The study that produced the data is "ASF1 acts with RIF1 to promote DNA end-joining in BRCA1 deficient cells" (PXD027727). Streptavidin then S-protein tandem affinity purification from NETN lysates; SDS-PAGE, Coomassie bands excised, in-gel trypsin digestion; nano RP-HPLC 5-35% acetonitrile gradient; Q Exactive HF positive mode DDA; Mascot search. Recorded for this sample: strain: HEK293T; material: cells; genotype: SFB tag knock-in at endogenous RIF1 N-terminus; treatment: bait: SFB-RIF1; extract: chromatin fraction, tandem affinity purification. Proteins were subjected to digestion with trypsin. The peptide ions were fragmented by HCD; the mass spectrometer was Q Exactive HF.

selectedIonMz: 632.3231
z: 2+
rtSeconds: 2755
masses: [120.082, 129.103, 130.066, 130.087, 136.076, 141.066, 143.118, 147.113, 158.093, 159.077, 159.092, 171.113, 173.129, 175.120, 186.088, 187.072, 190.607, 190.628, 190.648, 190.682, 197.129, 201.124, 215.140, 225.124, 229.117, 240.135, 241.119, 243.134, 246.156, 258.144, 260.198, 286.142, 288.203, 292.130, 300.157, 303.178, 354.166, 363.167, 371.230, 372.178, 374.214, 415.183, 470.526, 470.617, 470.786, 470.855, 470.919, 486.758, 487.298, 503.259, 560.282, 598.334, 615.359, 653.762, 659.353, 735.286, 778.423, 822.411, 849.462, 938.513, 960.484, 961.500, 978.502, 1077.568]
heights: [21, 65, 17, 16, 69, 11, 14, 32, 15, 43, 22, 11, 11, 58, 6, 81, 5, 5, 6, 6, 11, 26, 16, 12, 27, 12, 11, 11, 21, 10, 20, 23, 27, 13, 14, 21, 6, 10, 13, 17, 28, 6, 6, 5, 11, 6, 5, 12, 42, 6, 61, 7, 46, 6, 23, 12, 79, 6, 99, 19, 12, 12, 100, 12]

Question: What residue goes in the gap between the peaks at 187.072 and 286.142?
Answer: Observed difference: 99.070. Matching residue: valine (V). Residue mass: 99.068.

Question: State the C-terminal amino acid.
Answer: Arginine [R].

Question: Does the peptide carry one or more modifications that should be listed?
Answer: Negative.

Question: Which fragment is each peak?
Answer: 175.12 -> y1; 303.18 -> y2; 374.21 -> y3; 487.30 -> y4; 615.36 -> y5; 778.42 -> y6; 849.46 -> y7; 978.50 -> y8; 1077.57 -> y9; 187.07 -> b2; 286.14 -> b3; 415.18 -> b4; 158.09 -> y1-NH3; 598.33 -> y5-NH3; 960.48 -> y8-H2O; 159.08 -> a2; 258.14 -> a3; 143.12 -> internal-AV-CO; 171.11 -> internal-AV; 201.12 -> internal-VE-CO; 229.12 -> internal-VE; 292.13 -> internal-YQ; 300.16 -> internal-AVE; 363.17 -> internal-AYQ; 136.08 -> imm Y

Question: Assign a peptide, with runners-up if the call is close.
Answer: DAVEAYQLAQR
Confidence in the match: confident

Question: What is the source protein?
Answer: Deubiquitinase MYSM1 (MYSM1, Q5VVJ2), residues 484 to 494.

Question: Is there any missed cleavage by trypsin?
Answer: Missed cleavages: none.

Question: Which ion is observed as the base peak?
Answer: The signal at m/z 978.502 corresponds to y8, namely the last 8 residues (EAYQLAQR), charge 1+.